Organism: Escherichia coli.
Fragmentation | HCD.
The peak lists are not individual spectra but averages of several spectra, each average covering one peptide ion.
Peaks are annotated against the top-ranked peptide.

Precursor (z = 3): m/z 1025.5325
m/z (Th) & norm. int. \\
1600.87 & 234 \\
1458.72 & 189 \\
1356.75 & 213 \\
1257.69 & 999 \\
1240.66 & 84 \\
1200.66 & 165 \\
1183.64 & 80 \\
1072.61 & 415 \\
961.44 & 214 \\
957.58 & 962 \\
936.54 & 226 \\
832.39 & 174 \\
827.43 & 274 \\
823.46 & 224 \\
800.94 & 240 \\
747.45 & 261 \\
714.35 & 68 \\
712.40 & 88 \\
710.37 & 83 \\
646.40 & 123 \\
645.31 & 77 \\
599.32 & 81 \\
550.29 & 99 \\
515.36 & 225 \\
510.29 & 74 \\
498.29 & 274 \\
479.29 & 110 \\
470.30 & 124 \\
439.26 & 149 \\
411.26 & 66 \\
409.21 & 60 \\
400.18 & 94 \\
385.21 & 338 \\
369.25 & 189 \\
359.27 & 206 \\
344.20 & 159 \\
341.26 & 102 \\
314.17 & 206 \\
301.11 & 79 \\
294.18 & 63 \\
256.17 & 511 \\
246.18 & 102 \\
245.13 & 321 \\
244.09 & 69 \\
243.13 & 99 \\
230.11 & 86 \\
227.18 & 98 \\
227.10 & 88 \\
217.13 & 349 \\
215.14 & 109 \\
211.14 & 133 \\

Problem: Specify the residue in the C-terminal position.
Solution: That is lysine (K).

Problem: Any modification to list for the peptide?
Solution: Yes, the following: oxidation on M10.

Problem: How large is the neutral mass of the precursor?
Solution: The value is 3073.576 Da, the product of (m/z − 1.00728) and 3.

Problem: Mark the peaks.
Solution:
m/z 246.18: y_2
m/z 359.27: y_3
m/z 515.36: y_5
m/z 646.40: y_6
m/z 747.45: y_7
m/z 957.58: y_9
m/z 479.29: y_9^2
m/z 1072.61: y_10
m/z 1200.66: y_11
m/z 1257.69: y_12
m/z 1356.75: y_13
m/z 1600.87: y_15
m/z 800.94: y_15^2
m/z 256.17: b_3
m/z 369.25: b_4
m/z 498.29: b_5
m/z 710.37: b_7
m/z 823.46: b_8
m/z 936.54: b_9
m/z 341.26: y_3-H2O
m/z 1183.64: y_11-NH3
m/z 470.30: a_5
m/z 211.14: int. PI
m/z 215.14: int. IT
m/z 217.13: int. PF-CO
m/z 227.10: int. EP
m/z 227.18: int. LI
m/z 243.13: int. LE
m/z 244.09: int. QD
m/z 245.13: int. PF
m/z 301.11: int. GQD
m/z 314.17: int. ALE
m/z 344.20: int. PFV
m/z 400.18: int. VGQD
m/z 439.26: int. PDLI
m/z 599.32: int. PITMGV

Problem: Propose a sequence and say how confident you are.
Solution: AIALEPDLIM(ox)FDEPFVGQDPITMGVLVK
ID confidence: secure, 99%

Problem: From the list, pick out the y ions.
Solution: y2, y3, y5, y6, y7, y9, y10, y11, y12, y13 and y15.

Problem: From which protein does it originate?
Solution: Intermembrane phospholipid transport system ATP-binding protein MlaF (mlaF, P63386), residues 158 to 185.

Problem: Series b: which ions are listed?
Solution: b3, b4, b5, b7, b8 and b9.

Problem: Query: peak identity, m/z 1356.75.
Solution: The ion y_13 accounts for m/z 1356.75: the last 13 residues (VGQDPITMGVLVK), charge 1+.